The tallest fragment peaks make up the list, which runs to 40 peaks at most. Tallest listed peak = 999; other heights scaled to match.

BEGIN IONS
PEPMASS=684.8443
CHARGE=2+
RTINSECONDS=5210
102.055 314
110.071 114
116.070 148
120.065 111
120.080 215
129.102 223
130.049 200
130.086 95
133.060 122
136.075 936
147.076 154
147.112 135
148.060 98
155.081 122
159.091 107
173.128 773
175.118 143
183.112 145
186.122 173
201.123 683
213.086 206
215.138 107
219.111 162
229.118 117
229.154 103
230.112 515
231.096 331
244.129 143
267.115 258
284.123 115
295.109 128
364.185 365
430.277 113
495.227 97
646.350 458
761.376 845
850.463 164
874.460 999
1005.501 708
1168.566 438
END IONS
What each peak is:
102.055,Imm-E
136.075,Imm-Y
173.128,a2+
175.118,y1+
183.112,b2-H2O+
201.123,b2+
229.118,int LD
267.115,int YM-CO
295.109,int YM
364.185,b3+
430.277,y4+
495.227,b4+
646.350,y6+
761.376,y7+
874.460,y8+
1005.501,y9+
1168.566,y10+
Call: SLYMLDSELAAR 0.99
Error: -1.1 ppm | Matched intensity: 66% | Cleavages seen: 7 of 11 | Protein match: Ferritin (GXM18_18780, A0ABX6JB43) | Location: 150-161 | Protein's organism: Blautia producta

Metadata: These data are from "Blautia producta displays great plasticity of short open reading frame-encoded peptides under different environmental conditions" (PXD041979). The sample material stems from Blautia producta ATCC 27340 = DSM 2950. Recorded for this sample: strain: DSM 2950; genome: CP039126; material: cells; time: exponential phase; medium: YCFA; extract: low-molecular-weight fraction, basic depletion (ACN/TEAB). Proteins were digested with trypsin. The spectra were recorded with HCD fragmentation.